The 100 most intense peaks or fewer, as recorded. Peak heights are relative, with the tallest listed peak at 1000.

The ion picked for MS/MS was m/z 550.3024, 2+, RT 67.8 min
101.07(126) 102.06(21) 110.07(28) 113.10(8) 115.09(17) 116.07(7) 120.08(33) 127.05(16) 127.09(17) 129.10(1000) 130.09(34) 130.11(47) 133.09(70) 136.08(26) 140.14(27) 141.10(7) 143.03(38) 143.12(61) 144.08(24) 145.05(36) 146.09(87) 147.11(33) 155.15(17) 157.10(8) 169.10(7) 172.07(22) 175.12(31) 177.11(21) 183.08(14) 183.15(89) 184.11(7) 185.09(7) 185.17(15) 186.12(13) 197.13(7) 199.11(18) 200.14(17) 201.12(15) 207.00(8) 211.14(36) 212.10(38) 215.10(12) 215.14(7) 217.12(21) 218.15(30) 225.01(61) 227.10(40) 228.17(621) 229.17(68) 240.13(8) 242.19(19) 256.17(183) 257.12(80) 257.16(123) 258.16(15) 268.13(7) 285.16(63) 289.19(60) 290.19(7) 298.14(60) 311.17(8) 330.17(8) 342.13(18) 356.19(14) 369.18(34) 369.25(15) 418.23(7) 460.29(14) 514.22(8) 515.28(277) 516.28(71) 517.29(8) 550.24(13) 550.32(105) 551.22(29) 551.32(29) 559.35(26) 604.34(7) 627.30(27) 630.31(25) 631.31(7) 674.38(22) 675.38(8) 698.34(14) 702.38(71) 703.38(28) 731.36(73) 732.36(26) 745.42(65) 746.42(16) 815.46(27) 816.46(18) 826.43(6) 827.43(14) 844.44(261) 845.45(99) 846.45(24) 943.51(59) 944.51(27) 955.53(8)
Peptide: [Carbamidomethyl]-VVLTDPEAAK
How sure: 90%
Chemical formula: C48H82N12O17; Theoretical neutral mass: 1098.5921 Da; Explained intensity: 63%; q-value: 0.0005; Protein's organism: Homo sapiens
Interpreted peaks:
* 147.11 = y1
* 218.15 = y2
* 289.19 = y3
* 418.23 = y4
* 515.28 = y5
* 630.31 = y6
* 731.36 = y7
* 844.44 = y8
* 943.51 = y9
* 157.10 = b1
* 256.17 = b2
* 369.25 = b3
* 130.09 = y1-NH3
* 200.14 = y2-H2O
* 201.12 = y2-NH3
* 826.43 = y8-H2O
* 129.10 = a1
* 228.17 = a2
* 197.13 = int(LT-H2O)
* 199.11 = int(PE-CO)
* 215.14 = int(LT)
* 227.10 = int(PE)
* 298.14 = int(PEA)
* 330.17 = int(LTD)
* 342.13 = int(DPE)
* 369.18 = int(PEAA)
* 102.06 = imm E
* 130.11 = a1 M+1
* 229.17 = a2 M+1
* 290.19 = y3 M+1
* 516.28 = y5 M+1
* 517.29 = y5 M+2
* 631.31 = y6 M+1
* 732.36 = y7 M+1
* 845.45 = y8 M+1
* 846.45 = y8 M+2
* 944.51 = y9 M+1

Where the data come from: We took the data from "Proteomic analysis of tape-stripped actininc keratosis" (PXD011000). Organism of origin: Homo sapiens. Sample details: material: skin stratum corneum (tape strip); clinical group: actinic keratosis lesion. Proteins were subjected to digestion with trypsin. Precursors were fragmented using HCD; instrument: Q Exactive.